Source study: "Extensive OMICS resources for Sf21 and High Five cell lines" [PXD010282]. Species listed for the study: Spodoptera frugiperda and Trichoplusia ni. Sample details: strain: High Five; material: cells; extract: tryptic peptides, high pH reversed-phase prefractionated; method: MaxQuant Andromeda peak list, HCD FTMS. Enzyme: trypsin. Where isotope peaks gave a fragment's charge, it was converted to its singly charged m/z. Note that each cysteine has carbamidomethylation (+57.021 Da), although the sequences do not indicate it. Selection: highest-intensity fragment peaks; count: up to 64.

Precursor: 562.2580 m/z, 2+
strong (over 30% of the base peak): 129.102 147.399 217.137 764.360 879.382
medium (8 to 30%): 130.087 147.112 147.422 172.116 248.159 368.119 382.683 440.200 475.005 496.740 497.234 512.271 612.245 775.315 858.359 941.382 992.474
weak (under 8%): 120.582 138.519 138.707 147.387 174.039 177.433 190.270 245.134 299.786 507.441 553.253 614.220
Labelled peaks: 147.112 y1 +K | 248.159 y2 +T | 512.271 y4 +YT | 764.360 y6 +HD | 382.683 y6^2+ | 879.382 y7 +D | 440.200 y7^2+ | 992.474 y8 +L | 496.740 y8^2+ | 245.134 b2 +ML | 612.245 b5 +DHD | 775.315 b6 +Y | 129.102 y1-H2O | 130.087 y1-NH3 | 858.359 b7-H2O | 217.137 a2 | 553.253 precursor-H2O^2+ | 368.119 internal DHD
Match: MLDHDYTTK
Confidence in the match: secure, 99%
Other possibilities: none found
PTMs: none | Calculated monoisotopic mass: 1122.5016 Da | Precursor mass error: -0.1 ppm | Explained intensity: 75% | Bond coverage: 7 of 8 | Protein match: DNA topoisomerase I (LOC113493278, A0A7E5VFB6) | Position in protein: 416-424 | Order taken from the database: H4-D5